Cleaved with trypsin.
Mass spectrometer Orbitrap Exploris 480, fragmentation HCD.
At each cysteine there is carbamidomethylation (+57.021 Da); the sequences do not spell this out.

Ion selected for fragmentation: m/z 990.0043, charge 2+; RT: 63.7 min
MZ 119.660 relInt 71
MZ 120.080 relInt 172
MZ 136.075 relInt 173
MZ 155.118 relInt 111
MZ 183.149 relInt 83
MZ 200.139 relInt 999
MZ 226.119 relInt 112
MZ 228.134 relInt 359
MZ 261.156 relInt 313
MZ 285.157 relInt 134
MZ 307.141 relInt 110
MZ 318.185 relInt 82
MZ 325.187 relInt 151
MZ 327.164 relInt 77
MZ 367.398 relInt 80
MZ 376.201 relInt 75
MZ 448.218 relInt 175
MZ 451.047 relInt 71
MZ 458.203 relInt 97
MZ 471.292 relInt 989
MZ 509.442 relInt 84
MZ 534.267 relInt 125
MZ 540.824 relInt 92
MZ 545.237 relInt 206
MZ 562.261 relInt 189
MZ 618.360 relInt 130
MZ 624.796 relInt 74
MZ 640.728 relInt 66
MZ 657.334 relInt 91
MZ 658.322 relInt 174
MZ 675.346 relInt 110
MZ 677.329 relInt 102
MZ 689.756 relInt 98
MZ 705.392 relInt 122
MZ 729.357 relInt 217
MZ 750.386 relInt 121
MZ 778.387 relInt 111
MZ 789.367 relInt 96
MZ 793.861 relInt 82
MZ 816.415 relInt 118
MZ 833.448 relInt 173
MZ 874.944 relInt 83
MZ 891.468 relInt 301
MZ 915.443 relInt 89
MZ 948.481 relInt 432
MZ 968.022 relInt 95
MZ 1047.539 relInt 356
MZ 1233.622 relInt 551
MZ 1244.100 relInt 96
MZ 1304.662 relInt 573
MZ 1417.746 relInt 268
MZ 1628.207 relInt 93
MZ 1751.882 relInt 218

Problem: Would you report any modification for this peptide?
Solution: No reportable modification.

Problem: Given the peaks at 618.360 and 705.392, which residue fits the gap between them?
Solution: Observed 87.032, residue mass 87.032, matched to serine (S).

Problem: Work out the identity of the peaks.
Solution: y2 +NK 261.156 | y4 +PI 471.292 | y5 +F 618.360 | y6 +S 705.392 | y7 +Q 833.448 | y8 +D 948.481 | y9 +V 1047.539 | y10 +W 1233.622 | y11 +A 1304.662 | y12 +L 1417.746 | y16 1751.882 | b2 +NI 228.134 | b3 +G 285.157 | b6 +GGY 562.261 | b7 +L 675.346 | b6-NH3 545.237 | b7-H2O 657.334 | b7-NH3 658.322 | b8-NH3 729.357 | b9-NH3 915.443 | a2 200.139 | a6 534.267 | int(PIN) 325.187 | imm. F 120.080 | imm. Y 136.075

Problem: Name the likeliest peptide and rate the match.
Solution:
- NIGGGYLAWVDQSFPINK: 0.99

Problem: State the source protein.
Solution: (rape) hypothetical protein (DARMORV10_A07P17690.1, A0A816YLC0, Brassica napus), residues 137 to 154 (other genes whose proteins hold it: 4).

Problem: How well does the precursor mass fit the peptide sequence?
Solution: The expected m/z is 990.0047, making the error -0.4 ppm.

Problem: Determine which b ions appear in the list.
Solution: b2, b3, b6 and b7.